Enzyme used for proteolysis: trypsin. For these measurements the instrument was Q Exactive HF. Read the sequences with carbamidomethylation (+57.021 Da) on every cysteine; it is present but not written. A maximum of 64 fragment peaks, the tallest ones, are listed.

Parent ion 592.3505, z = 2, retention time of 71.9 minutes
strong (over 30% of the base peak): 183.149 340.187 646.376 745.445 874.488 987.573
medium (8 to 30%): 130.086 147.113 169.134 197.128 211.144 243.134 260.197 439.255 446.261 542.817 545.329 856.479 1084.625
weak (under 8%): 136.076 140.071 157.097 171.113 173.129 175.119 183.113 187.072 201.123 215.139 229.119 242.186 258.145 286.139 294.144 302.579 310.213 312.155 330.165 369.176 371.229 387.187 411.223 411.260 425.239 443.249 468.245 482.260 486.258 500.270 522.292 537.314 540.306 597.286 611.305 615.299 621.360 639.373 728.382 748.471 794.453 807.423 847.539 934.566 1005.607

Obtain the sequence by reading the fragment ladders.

Precursor at m/z 592.3505 and 2+, hence neutral mass 1182.686 Da.

Take water plus a proton (19.018) as the start and read the y series from the C-terminus:
y1 147.113: +128.095 = K
y2 260.197: +113.084 = L/I
y(n) 446.261: +186.064 = a gap that fits W, or A + D, or E + G (order open)
y(n) 545.329: +99.068 = V
y(n) 646.376: +101.047 = T
y(n) 745.445: +99.069 = V
y(n) 874.488: +129.043 = E
y(n) 987.573: +113.085 = L/I
y(n) 1084.625: +97.052 = P
The last y ion falls 99.07 short of MH+, which corresponds to V

b series, N-terminal end first, starting from the mass of a proton (1.007):
b2 197.128: +196.121 = a gap that fits P + V (order open)
b3 310.213: +113.085 = L/I
b4 439.255: +129.042 = E
b6 639.373: +200.118 = a gap that fits L/I + S, or T + V (order open)

These singly charged ions give only part of the sequence: VPLEVTV(186.064 Da)LK. Leu and Ile weigh the same, so both are written L.

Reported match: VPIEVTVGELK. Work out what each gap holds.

Gap 186.064 -> GE (186.064)
Whole peptide: calculated 1182.686 Da, measured 1182.686.

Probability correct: 0.99
Annotation:
y1-NH3	130.086
y1	147.113
VG internal	157.097
a2	169.134
VT-CO internal	173.129
VT-H2O internal	183.113
PI-CO internal	183.149
GE internal	187.072
b2	197.128
VT internal	201.123
PI internal	211.144
IE-CO internal	215.139
EV internal	229.119
y2-H2O	242.186
IE internal	243.134
TVG internal	258.145
y2	260.197
VGE internal	286.139
b3	310.213
EVT-H2O internal	312.155
EVT internal	330.165
PIE internal	340.187
y3-H2O	371.229
TVGE internal	387.187
a4	411.260
b4	439.255
IEVT internal	443.249
y4	446.261
PIEVT internal	540.306
y10²⁺	542.817
y5	545.329
b6-H2O	621.360
b6	639.373
y6	646.376
y7	745.445
y8-H2O	856.479
y8	874.488
y9	987.573
y10	1084.625